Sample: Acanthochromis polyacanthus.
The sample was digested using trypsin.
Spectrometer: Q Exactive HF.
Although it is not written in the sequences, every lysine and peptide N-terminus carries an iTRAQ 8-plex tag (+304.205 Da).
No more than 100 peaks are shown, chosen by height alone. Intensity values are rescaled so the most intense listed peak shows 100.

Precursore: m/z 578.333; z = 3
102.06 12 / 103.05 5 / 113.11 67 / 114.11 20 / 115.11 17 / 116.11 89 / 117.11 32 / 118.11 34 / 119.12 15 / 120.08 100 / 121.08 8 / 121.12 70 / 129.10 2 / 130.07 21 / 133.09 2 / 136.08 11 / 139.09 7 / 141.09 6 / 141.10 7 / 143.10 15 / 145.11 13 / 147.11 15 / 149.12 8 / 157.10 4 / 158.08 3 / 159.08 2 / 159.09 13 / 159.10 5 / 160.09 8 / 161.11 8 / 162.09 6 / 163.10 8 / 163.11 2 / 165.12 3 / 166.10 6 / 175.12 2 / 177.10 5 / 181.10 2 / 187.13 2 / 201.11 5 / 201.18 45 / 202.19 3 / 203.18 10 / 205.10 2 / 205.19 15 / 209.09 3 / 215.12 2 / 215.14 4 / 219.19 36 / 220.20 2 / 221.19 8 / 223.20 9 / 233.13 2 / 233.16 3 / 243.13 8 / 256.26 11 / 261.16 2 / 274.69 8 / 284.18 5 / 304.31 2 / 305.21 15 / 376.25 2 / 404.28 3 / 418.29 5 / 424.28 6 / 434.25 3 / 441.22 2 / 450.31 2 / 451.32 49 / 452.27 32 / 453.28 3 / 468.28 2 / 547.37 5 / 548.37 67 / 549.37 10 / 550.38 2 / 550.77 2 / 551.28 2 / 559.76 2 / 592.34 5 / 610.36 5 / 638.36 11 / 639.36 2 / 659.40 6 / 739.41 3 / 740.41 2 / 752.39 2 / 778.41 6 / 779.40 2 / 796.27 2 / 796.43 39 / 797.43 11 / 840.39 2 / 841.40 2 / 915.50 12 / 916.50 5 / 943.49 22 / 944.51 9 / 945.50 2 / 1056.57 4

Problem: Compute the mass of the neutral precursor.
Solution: 1731.977 Da; that is (m/z − 1.00728) times 3.

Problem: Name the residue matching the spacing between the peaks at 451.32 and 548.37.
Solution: Gap 97.05: proline (P), residue mass 97.05.

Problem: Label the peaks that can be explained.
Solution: 116.11 (reporter), 121.12 (reporter), 548.37 (y2+), 113.11 (reporter), 451.32 (y1+), 796.43 (b4+), 118.11 (reporter), 117.11 (reporter), 943.49 (b5+), 114.11 (reporter), 115.11 (reporter), 305.21 (cleaved tag), 119.12 (reporter), 159.09 (Imm-W), 102.06 (Imm-E), 915.50 (a5+), 638.36 (b2+), 797.43 (b4+ isotope), 549.37 (y2+ isotope), 274.69 (y2++), 778.41 (b4-H2O+), 424.28 (a1+), 659.40 (y3-H2O+), 916.50 (a5+ isotope), 1056.57 (b6+), 739.41 (b3+), 740.41 (b3+ isotope), 639.36 (b2+ isotope)

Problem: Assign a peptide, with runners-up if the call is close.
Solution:
1) FWTGFLEPK, probability 99%

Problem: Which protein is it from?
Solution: NADH dehydrogenase [ubiquinone] 1 beta subcomplex subunit 6 (A0A3Q1GNE7), residues 46 to 54.

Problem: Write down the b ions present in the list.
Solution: b2, b3, b4, b5 and b6.

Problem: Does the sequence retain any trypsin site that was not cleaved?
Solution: The peptide contains none.

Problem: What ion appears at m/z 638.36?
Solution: The peak at m/z 638.36 is the ion b2+, which here means the first 2 residues (FW), charge 1+.